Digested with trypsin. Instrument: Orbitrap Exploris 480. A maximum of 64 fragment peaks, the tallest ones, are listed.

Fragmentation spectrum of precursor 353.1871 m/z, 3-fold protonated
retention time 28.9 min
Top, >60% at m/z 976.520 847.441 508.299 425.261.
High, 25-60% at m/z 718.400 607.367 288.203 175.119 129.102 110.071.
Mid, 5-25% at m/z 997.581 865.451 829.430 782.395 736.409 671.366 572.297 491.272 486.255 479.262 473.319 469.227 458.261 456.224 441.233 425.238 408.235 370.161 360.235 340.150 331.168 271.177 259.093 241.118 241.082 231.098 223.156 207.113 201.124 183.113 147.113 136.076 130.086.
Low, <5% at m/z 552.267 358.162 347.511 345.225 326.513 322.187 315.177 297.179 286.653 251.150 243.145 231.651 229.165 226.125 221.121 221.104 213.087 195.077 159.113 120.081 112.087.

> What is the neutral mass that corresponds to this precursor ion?
That works out to 1056.539 Da: (m/z − 1.00728) × 3.

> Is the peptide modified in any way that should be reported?
Yes. What should be reported: oxidation on M5.

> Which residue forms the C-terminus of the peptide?
Residue: arginine (R).

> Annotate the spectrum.
110.071 (imm H) | 112.087 (imm R-NH3) | 175.119 (y1) | 241.118 (b2-NH3) | 271.177 (y2-NH3) | 286.653 (y4++) | 288.203 (y2) | 340.150 (internal EEV-H2O) | 347.511 (parent-NH3+++) | 358.162 (internal EEV) | 370.161 (b3-NH3) | 408.235 (y3-NH3) | 425.261 (y3) | 456.224 (y7-H2O++) | 458.261 (a4) | 469.227 (b4-NH3) | 486.255 (b4) | 508.299 (y4-CH4SO) | 572.297 (y4) | 607.367 (y5-CH4SO) | 671.366 (y5) | 736.409 (y6-CH4SO) | 782.395 (y6-H2O) | 865.451 (y7-CH4SO)

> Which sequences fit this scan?
1. KEEVM[+15.9949]HIR (99%)

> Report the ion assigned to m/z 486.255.
For m/z 486.255, the assignment is b4: the first 4 residues (KEEV), charge 1+.

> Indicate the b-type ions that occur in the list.
b4.

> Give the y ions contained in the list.
y1, y2, y3, y4 and y5.